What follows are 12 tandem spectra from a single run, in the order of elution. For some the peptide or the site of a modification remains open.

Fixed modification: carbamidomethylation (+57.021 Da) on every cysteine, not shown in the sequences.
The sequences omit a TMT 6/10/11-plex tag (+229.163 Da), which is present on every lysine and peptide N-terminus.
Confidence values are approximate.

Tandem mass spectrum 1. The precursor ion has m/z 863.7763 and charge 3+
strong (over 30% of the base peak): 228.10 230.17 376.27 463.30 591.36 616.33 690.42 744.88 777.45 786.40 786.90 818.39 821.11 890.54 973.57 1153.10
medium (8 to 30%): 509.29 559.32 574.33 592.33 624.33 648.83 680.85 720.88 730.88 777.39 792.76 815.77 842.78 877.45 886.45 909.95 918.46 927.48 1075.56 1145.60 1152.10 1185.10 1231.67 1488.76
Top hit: M(+15.99)SM(+15.99)KEVDEQMLSVQSK
Certainty: 0.35
Other possibilities: M(+15.99)SMKEVDEQM(+15.99)LSVQSK (prob. 0.35); MSM(+15.99)KEVDEQM(+15.99)LSVQSK (prob. 0.15)
The site of the modification is ambiguous.
Assigned peaks under the best match:
* 230.17 = cleaved tag
* 376.27 = y1
* 463.30 = y2
* 574.33 = y3-NH3
* 591.36 = y3
* 690.42 = y4
* 777.45 = y5
* 890.54 = y6

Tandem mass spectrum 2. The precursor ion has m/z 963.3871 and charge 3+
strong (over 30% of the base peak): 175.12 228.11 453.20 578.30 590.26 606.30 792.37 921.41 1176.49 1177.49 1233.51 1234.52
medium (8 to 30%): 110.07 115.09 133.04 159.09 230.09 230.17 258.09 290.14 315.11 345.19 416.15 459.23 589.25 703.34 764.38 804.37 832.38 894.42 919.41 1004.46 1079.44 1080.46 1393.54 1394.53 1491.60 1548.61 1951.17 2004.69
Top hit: DNFWEM(+15.99)GDTGPCGPCSEIHYDR
Certainty: 0.99
Other possibilities: n/a
Molecular formula: C119[13C]4H175N32[15N]O42S3
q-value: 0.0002
Residues whose order the peaks leave open: M6-P11
Assigned peaks:
* 110.07 = imm(H)
* 133.04 = imm(C(cam))
* 159.09 = imm(W)
* 175.12 = y1
* 230.09 = internal PC-CO
* 230.17 = cleaved tag
* 258.09 = internal PC
* 290.14 = y2
* 315.11 = internal GPC
* 345.19 = b1
* 416.15 = internal HYD
* 453.20 = y3
* 459.23 = b2
* 578.30 = a3
* 590.26 = y4
* 606.30 = b3
* 703.34 = y5
* 764.38 = a4
* 792.37 = b4
* 832.38 = y6
* 919.41 = y7
* 921.41 = b5
* 1004.46 = b6-CH4SO
* 1079.44 = y8
* 1176.49 = y9
* 1177.49 = y9 isotope
* 1233.51 = y10
* 1234.52 = y10 isotope
* 1393.54 = y11

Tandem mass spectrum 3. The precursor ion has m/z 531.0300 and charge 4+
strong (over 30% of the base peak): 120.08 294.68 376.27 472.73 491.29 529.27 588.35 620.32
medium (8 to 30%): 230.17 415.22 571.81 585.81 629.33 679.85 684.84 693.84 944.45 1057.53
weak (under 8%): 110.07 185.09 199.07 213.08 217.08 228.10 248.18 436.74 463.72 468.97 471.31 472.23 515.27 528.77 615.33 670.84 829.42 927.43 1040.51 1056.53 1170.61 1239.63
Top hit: DRVNDDLISEFPDK
Certainty: 0.99
Other possibilities: n/a
Molecular formula: C87[13C]8H151N21[15N]2O31
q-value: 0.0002
Residues whose order the peaks leave open: D1-D5
Assigned peaks:
* 120.08 = imm(F)
* 185.09 = internal PD-CO
* 199.07 = internal SE-H2O
* 213.08 = internal PD
* 217.08 = internal SE
* 230.17 = cleaved tag
* 294.68 = y3++
* 376.27 = y1
* 415.22 = b5++
* 463.72 = b6-H2O++
* 472.73 = b6++
* 491.29 = y2
* 529.27 = b7++
* 585.81 = b8++
* 588.35 = y3
* 620.32 = b9-H2O++
* 629.33 = b9++
* 684.84 = b10-H2O++
* 693.84 = b10++
* 829.42 = b5
* 927.43 = b6-NH3
* 944.45 = b6
* 1040.51 = b7-NH3
* 1057.53 = b7
* 1170.61 = b8
* 1239.63 = b9-H2O

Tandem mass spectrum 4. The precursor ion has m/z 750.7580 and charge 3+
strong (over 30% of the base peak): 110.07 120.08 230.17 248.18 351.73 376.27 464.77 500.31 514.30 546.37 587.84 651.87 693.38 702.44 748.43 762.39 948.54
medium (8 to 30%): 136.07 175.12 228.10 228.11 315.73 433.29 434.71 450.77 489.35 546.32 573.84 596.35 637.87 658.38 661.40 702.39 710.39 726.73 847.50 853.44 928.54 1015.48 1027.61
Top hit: KDPEVFQTVSDGLK
Certainty: 0.99
Other possibilities: n/a
Molecular formula: C93[13C]12H171N20[15N]3O30
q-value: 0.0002
Residues whose order the peaks leave open: K1-D2, P3-E4
Assigned peaks:
* 120.08 = imm(F)
* 230.17 = cleaved tag
* 351.73 = b2++
* 376.27 = y1
* 464.77 = b4++
* 489.35 = y2
* 514.30 = b5++
* 546.37 = y3
* 587.84 = b6++
* 651.87 = b7++
* 661.40 = y4
* 693.38 = b8-H2O++
* 702.39 = b8++
* 702.44 = b2
* 748.43 = y5
* 847.50 = y6
* 928.54 = b4
* 948.54 = y7
* 1027.61 = b5

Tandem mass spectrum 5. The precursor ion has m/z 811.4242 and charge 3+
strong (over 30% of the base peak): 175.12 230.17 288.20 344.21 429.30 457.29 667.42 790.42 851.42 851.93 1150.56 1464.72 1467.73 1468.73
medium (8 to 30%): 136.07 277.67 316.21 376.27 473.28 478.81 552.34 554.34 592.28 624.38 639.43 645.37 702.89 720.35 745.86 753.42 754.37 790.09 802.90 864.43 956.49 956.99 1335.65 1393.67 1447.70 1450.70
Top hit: KQIQFADDM(+15.99)QEFTK
Certainty: 0.90
Other possibilities: n/a
Molecular formula: C100[13C]12H177N22[15N]3O32S
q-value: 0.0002
Residues whose order the peaks leave open: K1-Q4, A6-D7, M9-Q10, F12-T13
Assigned peaks:
* 230.17 = cleaved tag
* 376.27 = y1
* 478.81 = b4++
* 552.34 = b5++
* 624.38 = y3
* 645.37 = b7++
* 702.89 = b8++
* 753.42 = y4

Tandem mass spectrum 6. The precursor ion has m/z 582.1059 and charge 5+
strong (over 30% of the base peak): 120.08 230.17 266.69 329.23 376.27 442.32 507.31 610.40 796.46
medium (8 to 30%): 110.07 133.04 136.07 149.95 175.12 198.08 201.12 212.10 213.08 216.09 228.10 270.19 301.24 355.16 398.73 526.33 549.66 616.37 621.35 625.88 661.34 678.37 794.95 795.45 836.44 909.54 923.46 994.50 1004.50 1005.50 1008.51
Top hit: VIPAADLSEQISTAGTEASGTGNMK
Certainty: 0.35
Other possibilities: n/a
Assigned peaks:
* 198.08 = internal ASG-H2O
* 201.12 = internal LS
* 216.09 = internal ASG
* 230.17 = cleaved tag
* 301.24 = a1
* 329.23 = b1
* 355.16 = internal PAAD
* 376.27 = y1
* 442.32 = b2
* 507.31 = y2
* 610.40 = b4
* 621.35 = y3
* 661.34 = y4-NH3
* 678.37 = y4
* 796.46 = b6
* 836.44 = y6
* 909.54 = b7
* 923.46 = y7
* 994.50 = y8

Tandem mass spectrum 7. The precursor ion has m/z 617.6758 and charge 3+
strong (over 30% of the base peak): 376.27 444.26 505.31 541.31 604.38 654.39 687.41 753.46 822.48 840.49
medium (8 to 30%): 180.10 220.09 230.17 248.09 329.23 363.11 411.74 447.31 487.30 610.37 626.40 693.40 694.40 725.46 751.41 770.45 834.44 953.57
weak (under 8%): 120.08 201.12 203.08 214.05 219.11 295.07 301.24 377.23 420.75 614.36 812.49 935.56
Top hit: VDPLVSLM(+15.99)M(+15.99)VEK
Certainty: 0.99
Other possibilities: n/a
Molecular formula: C76[13C]8H145N15[15N]2O24S2
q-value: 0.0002
Residues whose order the peaks leave open: none
Assigned peaks:
* 201.12 = internal SL
* 230.17 = cleaved tag
* 295.07 = internal M(+15.99)M(+15.99)
* 301.24 = a1
* 329.23 = b1
* 376.27 = y1
* 444.26 = b2
* 487.30 = y2-H2O
* 505.31 = y2
* 541.31 = b3
* 604.38 = y3
* 626.40 = a4
* 654.39 = b4
* 687.41 = y4-CH4SO
* 725.46 = a5
* 751.41 = y4
* 753.46 = b5
* 812.49 = a6
* 822.48 = b6-H2O
* 834.44 = y5-CH4SO
* 840.49 = b6
* 935.56 = b7-H2O
* 953.57 = b7

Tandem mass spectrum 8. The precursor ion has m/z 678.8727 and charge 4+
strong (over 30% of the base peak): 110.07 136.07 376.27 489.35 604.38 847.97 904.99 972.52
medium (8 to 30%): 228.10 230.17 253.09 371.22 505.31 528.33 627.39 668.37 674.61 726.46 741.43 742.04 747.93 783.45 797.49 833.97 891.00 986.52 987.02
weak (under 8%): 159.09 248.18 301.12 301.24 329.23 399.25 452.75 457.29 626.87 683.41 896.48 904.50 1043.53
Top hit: VQAVVAVARELEAENYHDIK
Certainty: 0.99
Other possibilities: n/a
Molecular formula: C115[13C]8H200N30[15N]2O36
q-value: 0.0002
Residues whose order the peaks leave open: V7-E10
Assigned peaks:
* 110.07 = imm(H)
* 136.07 = imm(Y)
* 230.17 = cleaved tag
* 253.09 = internal HD
* 301.12 = internal YH
* 301.24 = a1
* 329.23 = b1
* 371.22 = y4++
* 376.27 = y1
* 452.75 = y5++
* 457.29 = b2
* 489.35 = y2
* 528.33 = b3
* 604.38 = y3
* 626.87 = b10++
* 627.39 = b4
* 674.61 = parent-NH3++++
* 683.41 = b11++
* 726.46 = b5
* 741.43 = y4
* 742.04 = b18+++
* 747.93 = b12++
* 783.45 = b13++
* 797.49 = b6
* 847.97 = b14++
* 896.48 = b15-NH3++
* 904.50 = y5
* 904.99 = b15++
* 986.52 = b16++
* 987.02 = b16++ isotope
* 1043.53 = y16++

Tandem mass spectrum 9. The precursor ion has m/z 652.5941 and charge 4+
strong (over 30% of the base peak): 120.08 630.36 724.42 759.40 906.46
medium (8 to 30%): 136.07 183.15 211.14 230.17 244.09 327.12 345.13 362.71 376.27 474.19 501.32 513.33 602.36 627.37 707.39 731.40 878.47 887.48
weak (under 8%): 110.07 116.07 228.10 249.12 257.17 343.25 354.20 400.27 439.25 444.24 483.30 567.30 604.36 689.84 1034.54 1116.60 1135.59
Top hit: LGTEEFPLIDQTFYPNHK
Certainty: 0.99
Other possibilities: n/a
Molecular formula: C116[13C]8H185N25[15N]2O34
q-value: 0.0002
Residues whose order the peaks leave open: P7-L8, D10-Q11
Assigned peaks:
* 110.07 = imm(H)
* 120.08 = imm(F)
* 136.07 = imm(Y)
* 183.15 = internal PL-CO
* 211.14 = internal PL
* 230.17 = cleaved tag
* 244.09 = internal DQ
* 249.12 = internal TF
* 257.17 = y2++
* 327.12 = internal DQT-H2O
* 343.25 = b1
* 345.13 = internal DQT
* 354.20 = y4-NH3++
* 362.71 = y4++
* 376.27 = y1
* 400.27 = b2
* 439.25 = internal PLID
* 444.24 = y5++
* 483.30 = b3-H2O
* 501.32 = b3
* 513.33 = y2
* 567.30 = internal PLIDQ
* 602.36 = a4
* 627.37 = y3
* 630.36 = b4
* 689.84 = y9++
* 707.39 = y4-NH3
* 724.42 = y4
* 731.40 = a5
* 759.40 = b5
* 878.47 = a6
* 887.48 = y5
* 906.46 = b6
* 1034.54 = y6
* 1116.60 = b8
* 1135.59 = y7

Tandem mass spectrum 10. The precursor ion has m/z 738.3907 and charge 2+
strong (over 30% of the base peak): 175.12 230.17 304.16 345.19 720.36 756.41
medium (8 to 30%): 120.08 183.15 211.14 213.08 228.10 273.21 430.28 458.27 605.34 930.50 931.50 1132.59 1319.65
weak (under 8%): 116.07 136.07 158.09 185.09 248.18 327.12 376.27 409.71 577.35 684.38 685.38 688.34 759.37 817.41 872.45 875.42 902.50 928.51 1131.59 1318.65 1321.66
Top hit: DLFDPIIEER
Certainty: 0.99
Other possibilities: n/a
Molecular formula: C64[13C]4H107N14[15N]O21
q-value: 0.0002
Residues whose order the peaks leave open: I7-E8
Assigned peaks:
* 120.08 = imm(F)
* 158.09 = y1-NH3
* 175.12 = y1
* 183.15 = internal PI-CO
* 185.09 = internal DP-CO
* 211.14 = internal PI
* 213.08 = internal DP
* 230.17 = cleaved tag
* 304.16 = y2
* 345.19 = b1
* 430.28 = a2
* 458.27 = b2
* 577.35 = a3
* 605.34 = b3
* 720.36 = b4
* 756.41 = y6
* 817.41 = b5
* 902.50 = a6
* 930.50 = b6
* 1131.59 = y9

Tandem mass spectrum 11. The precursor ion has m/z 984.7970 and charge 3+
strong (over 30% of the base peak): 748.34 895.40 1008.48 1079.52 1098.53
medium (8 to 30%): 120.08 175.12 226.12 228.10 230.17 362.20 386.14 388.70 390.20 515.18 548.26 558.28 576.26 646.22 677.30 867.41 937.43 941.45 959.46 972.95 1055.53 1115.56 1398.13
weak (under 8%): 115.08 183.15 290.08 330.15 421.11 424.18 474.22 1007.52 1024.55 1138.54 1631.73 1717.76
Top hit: CGETAFIAPQCEMIPIEWVCRR
Certainty: 0.90
Other possibilities: n/a
Molecular formula: C125[13C]4H203N34[15N]O36S4
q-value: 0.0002
Residues whose order the peaks leave open: G2-E3, P9-I14, P15-E17, W18-R21
Assigned peaks:
* 120.08 = imm(F)
* 175.12 = y1
* 226.12 = internal PQ
* 230.17 = cleaved tag
* 290.08 = internal CE
* 362.20 = a1
* 386.14 = internal PQC
* 388.70 = y5++
* 390.20 = b1
* 421.11 = internal CEM
* 474.22 = y3-NH3
* 515.18 = internal PQCE
* 548.26 = a3
* 558.28 = y8++
* 576.26 = b3
* 646.22 = internal PQCEM
* 677.30 = b4
* 748.34 = b5
* 867.41 = a6
* 895.40 = b6
* 937.43 = y14++
* 972.95 = y15++
* 1008.48 = b7
* 1079.52 = b8
* 1098.53 = y8-NH3
* 1115.56 = y8
* 1138.54 = y18++
* 1631.73 = y12-NH3

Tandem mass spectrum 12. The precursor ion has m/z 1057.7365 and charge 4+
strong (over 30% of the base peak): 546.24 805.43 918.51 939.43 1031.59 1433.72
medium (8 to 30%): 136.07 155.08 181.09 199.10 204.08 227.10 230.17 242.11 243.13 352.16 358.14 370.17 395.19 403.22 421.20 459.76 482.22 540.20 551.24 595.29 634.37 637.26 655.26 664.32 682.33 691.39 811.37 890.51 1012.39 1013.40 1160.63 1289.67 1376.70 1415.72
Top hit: LYQGNLLEESGPPPESM(+15.99)PEMPTTPPAESSIEQPGSQSA
Certainty: 0.30
Other possibilities: LYQGNLLEESGPPPESMPEM(+15.99)PTTPPAESSIEQPGSQSA (prob. 0.30)
The site of the modification is ambiguous.
Assigned peaks under the best match:
* 136.07 = imm(Y)
* 155.08 = internal GP
* 181.09 = internal PT-H2O
* 199.10 = internal PT
* 227.10 = internal PE
* 230.17 = cleaved tag
* 242.11 = internal SGP
* 243.13 = internal LE
* 358.14 = internal PEM
* 370.17 = internal QPGS
* 395.19 = internal PPAE
* 421.20 = internal PPPE
* 482.22 = internal PPAES
* 546.24 = y6
* 634.37 = b3
* 655.26 = internal PPPESM(+15.99)
* 691.39 = b4
* 805.43 = b5
* 890.51 = a6
* 918.51 = b6
* 1031.59 = b7
* 1160.63 = b8
* 1289.67 = b9
* 1376.70 = b10
* 1415.72 = b11-H2O
* 1433.72 = b11

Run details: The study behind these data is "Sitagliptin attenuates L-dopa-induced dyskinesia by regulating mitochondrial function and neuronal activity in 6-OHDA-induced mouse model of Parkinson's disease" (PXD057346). The biological material was derived from Mus musculus. The sample: run type: fraction series; material: striatum; mixed conditions: vehicle + L-dopa and sitagliptin + L-dopa; fraction: fraction 05. The digestion used trypsin. The peptide ions were fragmented by HCD; the mass spectrometer was Orbitrap Exploris 240.